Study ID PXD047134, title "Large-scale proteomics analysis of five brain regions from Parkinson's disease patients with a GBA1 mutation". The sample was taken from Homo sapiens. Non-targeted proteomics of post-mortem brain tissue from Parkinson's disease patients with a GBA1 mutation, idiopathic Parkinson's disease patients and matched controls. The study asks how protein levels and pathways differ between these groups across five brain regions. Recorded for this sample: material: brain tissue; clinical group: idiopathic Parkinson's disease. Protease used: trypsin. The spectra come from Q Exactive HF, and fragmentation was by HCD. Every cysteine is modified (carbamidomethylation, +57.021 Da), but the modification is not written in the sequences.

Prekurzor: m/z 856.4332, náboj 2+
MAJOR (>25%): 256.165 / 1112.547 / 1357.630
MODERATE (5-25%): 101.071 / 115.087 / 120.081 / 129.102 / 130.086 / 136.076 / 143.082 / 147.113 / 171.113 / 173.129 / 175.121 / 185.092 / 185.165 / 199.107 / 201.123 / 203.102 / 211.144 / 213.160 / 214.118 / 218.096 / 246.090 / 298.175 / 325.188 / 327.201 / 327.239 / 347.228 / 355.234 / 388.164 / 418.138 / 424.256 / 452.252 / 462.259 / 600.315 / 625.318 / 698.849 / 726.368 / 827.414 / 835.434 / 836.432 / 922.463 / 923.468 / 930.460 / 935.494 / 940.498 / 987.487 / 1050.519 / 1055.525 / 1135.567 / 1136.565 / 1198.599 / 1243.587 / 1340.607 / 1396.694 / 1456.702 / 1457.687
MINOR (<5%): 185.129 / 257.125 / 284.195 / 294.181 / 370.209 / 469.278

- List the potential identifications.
  #1 AALVNMGDLTTYDTVK [99%]

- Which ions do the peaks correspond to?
  a2: 115.087
y1-18: 129.102
y1-17: 130.086
immonium Y: 136.076
b2: 143.082
y1: 147.113
TV-28 internal: 173.129
TT-18 internal: 185.092
AL internal: 185.129
LV-28 internal: 185.165
TV internal: 201.123
TT internal: 203.102
LV internal: 213.160
VN internal: 214.118
NM-28 internal: 218.096
NM internal: 246.090
b3: 256.165
ALV internal: 284.195
LVN internal: 327.201
a4: 327.239
y3: 347.228
b4: 355.234
NMGD internal: 418.138
b5-17: 452.252
y4: 462.259
b5: 469.278
b6: 600.315
y5: 625.318
y6: 726.368
y7: 827.414
y8-17: 923.468
y8: 940.498
y9: 1055.525
y10: 1112.547
y11: 1243.587
y12-17: 1340.607
y12: 1357.630
y13: 1456.702

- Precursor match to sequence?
  The error is +1.2 ppm relative to the theoretical m/z of 856.4322.